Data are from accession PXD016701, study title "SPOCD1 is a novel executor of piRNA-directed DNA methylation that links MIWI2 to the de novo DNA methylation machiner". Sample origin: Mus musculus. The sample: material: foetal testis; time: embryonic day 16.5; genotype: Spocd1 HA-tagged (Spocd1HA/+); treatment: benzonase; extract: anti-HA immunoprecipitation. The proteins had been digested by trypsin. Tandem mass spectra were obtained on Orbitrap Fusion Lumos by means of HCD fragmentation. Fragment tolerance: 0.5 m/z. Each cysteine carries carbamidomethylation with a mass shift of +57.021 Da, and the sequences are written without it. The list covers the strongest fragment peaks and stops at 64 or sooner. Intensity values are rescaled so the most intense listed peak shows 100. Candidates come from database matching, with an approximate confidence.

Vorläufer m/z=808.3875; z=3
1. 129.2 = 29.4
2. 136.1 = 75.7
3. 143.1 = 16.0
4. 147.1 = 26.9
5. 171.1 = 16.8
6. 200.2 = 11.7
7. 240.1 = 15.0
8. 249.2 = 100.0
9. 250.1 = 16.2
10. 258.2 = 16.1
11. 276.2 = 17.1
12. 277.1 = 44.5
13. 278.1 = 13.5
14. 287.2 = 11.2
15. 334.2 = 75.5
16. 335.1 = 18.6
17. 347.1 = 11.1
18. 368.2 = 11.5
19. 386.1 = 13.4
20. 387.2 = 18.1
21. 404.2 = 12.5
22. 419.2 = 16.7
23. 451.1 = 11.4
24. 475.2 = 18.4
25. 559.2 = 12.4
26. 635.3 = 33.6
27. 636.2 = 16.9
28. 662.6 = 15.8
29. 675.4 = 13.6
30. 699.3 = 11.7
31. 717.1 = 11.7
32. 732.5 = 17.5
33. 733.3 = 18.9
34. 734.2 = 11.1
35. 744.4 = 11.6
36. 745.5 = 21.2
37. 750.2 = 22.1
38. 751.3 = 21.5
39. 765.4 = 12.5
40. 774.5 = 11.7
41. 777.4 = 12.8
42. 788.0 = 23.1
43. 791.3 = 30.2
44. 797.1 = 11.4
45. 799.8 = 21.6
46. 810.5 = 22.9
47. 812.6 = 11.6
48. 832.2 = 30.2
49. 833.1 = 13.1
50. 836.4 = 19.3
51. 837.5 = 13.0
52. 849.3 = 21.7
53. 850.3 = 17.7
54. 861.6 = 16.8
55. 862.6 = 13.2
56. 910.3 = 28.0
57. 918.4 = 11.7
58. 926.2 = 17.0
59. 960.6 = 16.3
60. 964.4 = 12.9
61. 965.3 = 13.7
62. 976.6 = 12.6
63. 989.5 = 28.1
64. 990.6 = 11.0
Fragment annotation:
immonium Y 136.1
y1 147.1
a2 249.2
y2-H2O 258.2
y2 276.2
b2 277.1
b3 334.2
y3-H2O 386.1
y3 404.2
a4 419.2
y4 475.2
y5 635.3
y5 iso1 636.2
y12++ 732.5
y6 750.2
b15++ 788.0
y14++ 832.2
y7 849.3
y17++ or b10 960.6
y8 964.4
Peptide matches:
1. LYGLGTGVAQKQNEDVDCAQEK (high, 99%)
Modifications: only the fixed ones | Calculated mass: 2422.1435 Da | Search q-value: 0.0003 | From protein: CCR4-NOT transcription complex subunit 8 (Cnot8, Q9D8X5) | Organism: Mus musculus | Precursor neutral mass: 2422.141 Da